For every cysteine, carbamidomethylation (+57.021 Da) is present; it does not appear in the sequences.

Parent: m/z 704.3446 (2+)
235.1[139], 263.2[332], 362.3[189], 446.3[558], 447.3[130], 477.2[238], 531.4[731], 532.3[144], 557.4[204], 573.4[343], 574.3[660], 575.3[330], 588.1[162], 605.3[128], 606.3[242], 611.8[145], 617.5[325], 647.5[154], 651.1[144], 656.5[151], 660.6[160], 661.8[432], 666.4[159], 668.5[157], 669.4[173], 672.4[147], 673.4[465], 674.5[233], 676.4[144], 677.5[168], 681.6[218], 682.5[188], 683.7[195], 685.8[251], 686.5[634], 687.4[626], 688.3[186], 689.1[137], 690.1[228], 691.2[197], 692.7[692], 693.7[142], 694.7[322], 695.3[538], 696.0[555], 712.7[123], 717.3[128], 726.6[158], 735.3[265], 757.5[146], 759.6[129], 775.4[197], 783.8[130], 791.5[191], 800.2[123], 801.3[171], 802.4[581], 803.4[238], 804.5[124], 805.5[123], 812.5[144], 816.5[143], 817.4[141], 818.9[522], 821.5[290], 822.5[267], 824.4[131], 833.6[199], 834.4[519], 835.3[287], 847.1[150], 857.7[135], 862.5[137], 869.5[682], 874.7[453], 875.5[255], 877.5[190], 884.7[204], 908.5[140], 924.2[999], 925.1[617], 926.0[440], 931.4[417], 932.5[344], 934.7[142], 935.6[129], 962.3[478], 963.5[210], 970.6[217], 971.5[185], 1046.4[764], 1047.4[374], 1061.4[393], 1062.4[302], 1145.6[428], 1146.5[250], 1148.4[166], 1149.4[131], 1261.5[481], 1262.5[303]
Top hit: FDVDEEVQWIK - 0.99
Elemental formula: C65H94N14O21
Matched intensity: 37%
Backbone bonds with an ion: 9 of 10
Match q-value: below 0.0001
Order taken from the database: F1-D2
Peak assignments: 235.1 a2, 263.2 b2, 362.3 b3, 446.3 y3, 447.3 y3 isotope, 477.2 b4, 573.4 y9++, 574.3 y4, 575.3 y4 isotope, 588.1 b5-H2O, 606.3 b5, 673.4 y5, 674.5 y5 isotope, 695.3 precursor-H2O++, 717.3 b6-H2O, 735.3 b6, 802.4 y6, 803.4 y6 isotope, 834.4 b7, 835.3 b7 isotope, 931.4 y7, 962.3 b8, 963.5 b8 isotope, 1046.4 y8, 1047.4 y8 isotope, 1145.6 y9, 1146.5 y9 isotope, 1148.4 b9, 1149.4 b9 isotope, 1261.5 b10, 1262.5 b10 isotope

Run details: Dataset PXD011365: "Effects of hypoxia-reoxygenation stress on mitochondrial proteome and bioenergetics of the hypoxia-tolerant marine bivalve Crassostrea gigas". Organism: Magallana gigas. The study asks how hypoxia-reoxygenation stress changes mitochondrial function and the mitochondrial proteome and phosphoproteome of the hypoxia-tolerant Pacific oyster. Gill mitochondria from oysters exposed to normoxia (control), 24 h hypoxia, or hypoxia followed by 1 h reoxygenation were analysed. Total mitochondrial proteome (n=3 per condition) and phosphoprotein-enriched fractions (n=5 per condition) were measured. Gill mitochondria isolated; total proteins separated by 1D PAGE and in-gel trypsin digested (LTQ Orbitrap Classic), or phosphoproteins enriched with Pro-Q Diamond, short 1D PAGE cleanup, in-gel digestion, StageTips; C18 nanoLC, data-dependent CID MS/MS on LTQ Orbitrap Velos. Experimental condition: material: gill mitochondria; extract: phosphoprotein-enriched mitochondrial proteins. Protease used: trypsin. Fragment masses are of low resolution, good to about 0.5 m/z.